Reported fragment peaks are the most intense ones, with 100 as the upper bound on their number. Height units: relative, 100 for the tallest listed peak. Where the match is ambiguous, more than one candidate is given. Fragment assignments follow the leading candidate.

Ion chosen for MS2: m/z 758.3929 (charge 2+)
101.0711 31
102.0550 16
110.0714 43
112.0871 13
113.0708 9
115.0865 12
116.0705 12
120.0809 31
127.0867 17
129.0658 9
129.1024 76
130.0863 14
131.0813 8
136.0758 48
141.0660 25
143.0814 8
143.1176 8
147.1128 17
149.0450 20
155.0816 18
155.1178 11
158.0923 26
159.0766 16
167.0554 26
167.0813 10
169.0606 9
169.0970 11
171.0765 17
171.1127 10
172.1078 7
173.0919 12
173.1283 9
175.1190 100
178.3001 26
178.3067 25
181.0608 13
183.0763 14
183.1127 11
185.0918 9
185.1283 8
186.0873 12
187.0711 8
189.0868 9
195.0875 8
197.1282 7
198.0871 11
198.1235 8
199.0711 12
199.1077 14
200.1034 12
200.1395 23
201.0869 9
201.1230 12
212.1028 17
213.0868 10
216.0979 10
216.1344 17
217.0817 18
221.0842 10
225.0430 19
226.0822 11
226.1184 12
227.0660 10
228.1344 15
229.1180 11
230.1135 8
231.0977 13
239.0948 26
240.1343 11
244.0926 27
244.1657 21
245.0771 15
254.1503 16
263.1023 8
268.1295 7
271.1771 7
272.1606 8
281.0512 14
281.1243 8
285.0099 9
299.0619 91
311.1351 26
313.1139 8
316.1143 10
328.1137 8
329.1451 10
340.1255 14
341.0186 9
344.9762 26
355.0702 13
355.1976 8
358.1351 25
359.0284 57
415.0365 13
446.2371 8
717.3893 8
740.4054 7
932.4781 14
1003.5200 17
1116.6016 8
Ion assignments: 175.1190 -> y1+ +R, 446.2371 -> y4+ +VGD, 717.3893 -> y7+ +TGI, 932.4781 -> y9+ +SQ, 1003.5200 -> y10+ +A, 1116.6016 -> y11+ +L, 201.0869 -> b2+ +EA, 329.1451 -> b3+ +Q, 158.0923 -> y1-NH3+, 183.0763 -> b2-H2O+, 311.1351 -> b3-H2O+, 102.0550 -> a1+, 173.0919 -> a2+, 101.0711 -> Imm-Q, 112.0871 -> Imm-R-NH3
Candidates: {"EAQALASQTGIVGDR": "99%"}
Mods: none | Calculated monoisotopic mass: 1514.7689 Da | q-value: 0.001 | Protein's organism: Scylla paramamosain | Precursor neutral mass: 1514.771 Da

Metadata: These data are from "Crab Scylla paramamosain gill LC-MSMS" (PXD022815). The sample material stems from Scylla paramamosain. For digestion, trypsin was used. The instrument in this experiment was Orbitrap Fusion Lumos; ions were fragmented by HCD.